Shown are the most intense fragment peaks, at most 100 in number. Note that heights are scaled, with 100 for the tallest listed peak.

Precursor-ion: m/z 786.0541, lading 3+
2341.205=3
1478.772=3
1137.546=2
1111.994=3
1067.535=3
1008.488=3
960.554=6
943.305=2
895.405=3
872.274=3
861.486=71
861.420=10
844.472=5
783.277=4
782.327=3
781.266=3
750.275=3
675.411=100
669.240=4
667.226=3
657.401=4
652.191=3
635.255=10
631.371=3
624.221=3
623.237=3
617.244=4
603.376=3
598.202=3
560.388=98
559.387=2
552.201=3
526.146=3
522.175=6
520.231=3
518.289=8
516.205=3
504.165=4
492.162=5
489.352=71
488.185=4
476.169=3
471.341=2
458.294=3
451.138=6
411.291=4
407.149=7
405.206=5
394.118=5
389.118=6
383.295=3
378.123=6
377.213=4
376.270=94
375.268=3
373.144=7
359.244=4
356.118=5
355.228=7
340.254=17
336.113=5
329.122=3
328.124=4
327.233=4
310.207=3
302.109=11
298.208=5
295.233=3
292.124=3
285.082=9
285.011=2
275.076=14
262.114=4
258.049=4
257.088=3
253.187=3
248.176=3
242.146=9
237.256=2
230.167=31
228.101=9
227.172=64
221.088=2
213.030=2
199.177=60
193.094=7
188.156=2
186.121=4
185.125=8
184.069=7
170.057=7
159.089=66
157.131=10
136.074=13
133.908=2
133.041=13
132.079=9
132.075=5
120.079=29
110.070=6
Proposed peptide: LLLAGYDDFNC(cam)NVWDALK(tmt)
Conf.: confident
Calculated mass: 2355.1772 Da; Precursor error: -15.6 ppm; Intensity explained: 80%; Protein's organism: Mus musculus; Measured neutral mass: 2355.140 Da
Annotation: 120.079 = immonium F, 133.041 = immonium C(cam), 136.074 = immonium Y, 157.131 = internal LA-CO, 159.089 = immonium W, 185.125 = internal LA, 193.094 = internal GY-CO, 199.177 = a2, 221.088 = internal GY, 227.172 = b2, 230.167 = tag ion, 242.146 = internal LAG, 262.114 = internal FN, 275.076 = internal NC(cam), 292.124 = internal AGY, 298.208 = internal LLA, 302.109 = internal WD, 336.113 = internal GYD, 340.254 = b3, 355.228 = internal LLAG, 359.244 = y1-NH3, 373.144 = internal WDA, 376.270 = y1, 378.123 = internal DDF, 383.295 = a4, 389.118 = internal NC(cam)N, 394.118 = internal YDD, 405.206 = internal LAGY, 407.149 = internal AGYD, 411.291 = b4, 451.138 = internal GYDD, 471.341 = y2-H2O, 488.185 = internal NC(cam)NV, 489.352 = y2, 492.162 = internal DDFN, 560.388 = y3, 603.376 = a6, 631.371 = b6, 657.401 = y4-H2O, 675.411 = y4, 861.420 = b8, 861.486 = y5, 960.554 = y6, 1008.488 = b9

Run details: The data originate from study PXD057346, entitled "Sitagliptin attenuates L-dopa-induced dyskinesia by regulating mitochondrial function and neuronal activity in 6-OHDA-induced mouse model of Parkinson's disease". Sample from Mus musculus. Sample conditions: run type: fraction series; material: striatum; mixed conditions: vehicle + L-dopa and sitagliptin + L-dopa; fraction: fraction 07. The enzyme used for digestion was trypsin. Measured on Orbitrap Exploris 240 (HCD).